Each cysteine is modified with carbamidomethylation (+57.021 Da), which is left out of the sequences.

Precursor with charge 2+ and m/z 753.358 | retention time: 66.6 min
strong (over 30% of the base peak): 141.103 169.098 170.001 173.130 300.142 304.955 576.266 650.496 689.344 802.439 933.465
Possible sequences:
  SGEPAMMLIGGDATR 60%
  other 40%
Neutral mass: 1504.701 Da
Fragment assignments:
933.465	y9
576.266	y6
802.439	y8

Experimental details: The origin of the sample is Mycobacterium tuberculosis. Sample details: material: cells; medium: Middlebrook 7H9 with OADC; extract: whole-cell lysate, in-gel trypsin digest. Protein cleavage by trypsin. Measurements were performed with Q Exactive as the instrument.